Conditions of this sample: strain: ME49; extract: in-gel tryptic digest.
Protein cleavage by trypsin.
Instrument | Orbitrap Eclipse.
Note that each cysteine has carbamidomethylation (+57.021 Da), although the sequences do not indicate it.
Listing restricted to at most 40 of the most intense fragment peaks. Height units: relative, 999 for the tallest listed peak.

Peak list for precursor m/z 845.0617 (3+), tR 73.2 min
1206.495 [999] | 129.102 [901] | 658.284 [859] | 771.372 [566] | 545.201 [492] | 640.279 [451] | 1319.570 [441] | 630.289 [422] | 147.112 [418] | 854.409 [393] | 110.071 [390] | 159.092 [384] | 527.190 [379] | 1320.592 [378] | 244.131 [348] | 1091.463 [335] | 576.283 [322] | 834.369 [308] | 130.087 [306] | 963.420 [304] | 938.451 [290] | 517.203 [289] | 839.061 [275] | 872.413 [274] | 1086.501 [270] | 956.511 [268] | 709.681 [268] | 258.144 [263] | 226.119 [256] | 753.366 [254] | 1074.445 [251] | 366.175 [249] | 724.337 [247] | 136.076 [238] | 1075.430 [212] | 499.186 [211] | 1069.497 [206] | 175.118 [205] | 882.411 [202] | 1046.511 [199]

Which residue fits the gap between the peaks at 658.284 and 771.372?
It works out to 113.088, which fits leucine or isoleucine (L/I) (residue mass 113.084).

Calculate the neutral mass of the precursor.
The neutral mass is 2532.163 Da, from (m/z − 1.00728) × 3.

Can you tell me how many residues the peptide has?
20 residues in total.

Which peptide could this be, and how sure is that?
EYDHLITVDKIDQEEENWEK
Confidence: firm, 99%

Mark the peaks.
110.071 imm(H)
129.102 y1-H2O
130.087 y1-NH3
136.076 imm(Y)
147.112 y1
159.092 imm(W)
244.131 internal DK
258.144 y2-H2O
366.175 internal DHL
517.203 a4
527.190 b4-H2O
545.201 b4
576.283 y4
630.289 a5
640.279 b5-H2O
658.284 b5
724.337 y11^2
753.366 b6-H2O
771.372 b6
834.369 y6
839.061 precursor-H2O^3
854.409 b7-H2O
872.413 b7
938.451 y15^2
963.420 y7
1074.445 y8-NH3
1086.501 b9
1091.463 y8
1206.495 y9
1319.570 y10

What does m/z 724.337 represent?
The peak at m/z 724.337 is the ion y11^2, which here means the last 11 residues (KIDQEEENWEK), charge 2+.

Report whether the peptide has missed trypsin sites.
1, namely after K10.

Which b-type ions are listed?
b4, b5, b6, b7 and b9.